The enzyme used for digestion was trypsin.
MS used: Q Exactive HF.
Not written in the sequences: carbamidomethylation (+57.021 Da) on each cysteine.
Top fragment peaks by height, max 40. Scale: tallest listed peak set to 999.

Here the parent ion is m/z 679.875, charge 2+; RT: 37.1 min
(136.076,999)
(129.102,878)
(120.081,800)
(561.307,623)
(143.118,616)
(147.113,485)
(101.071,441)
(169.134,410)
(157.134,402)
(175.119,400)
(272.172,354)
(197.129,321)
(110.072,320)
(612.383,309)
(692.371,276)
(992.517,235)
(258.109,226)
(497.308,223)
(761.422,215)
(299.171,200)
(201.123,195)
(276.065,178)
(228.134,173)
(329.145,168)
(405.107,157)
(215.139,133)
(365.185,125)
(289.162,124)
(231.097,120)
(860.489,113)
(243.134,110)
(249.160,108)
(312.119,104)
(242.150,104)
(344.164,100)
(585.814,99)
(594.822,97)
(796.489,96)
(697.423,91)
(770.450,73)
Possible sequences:
#1 GIQEAVSIPVM[Oxidation]AK: 99%
Modified residues: oxidation on M11
Calculated monoisotopic mass: 1357.7275 Da
Cleavages seen: 7 of 12
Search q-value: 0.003
Order not shown by the fragments: G1-I2, E4-A5, S7-I8, P9-V10, M11-A12
Interpreted peaks: 147.113 = y1, 365.185 = y3, 561.307 = y5, 761.422 = y7, 860.489 = y8, 594.822 = y11^2, 299.171 = b3, 129.102 = y1-H2O, 201.123 = y2-NH3, 497.308 = y5-CH4SO, 697.423 = y7-CH4SO, 796.489 = y8-CH4SO, 585.814 = y11-H2O^2, 143.118 = a2, 329.145 = internal QEA, 344.164 = internal PVM[Oxidation], 101.071 = Imm-Q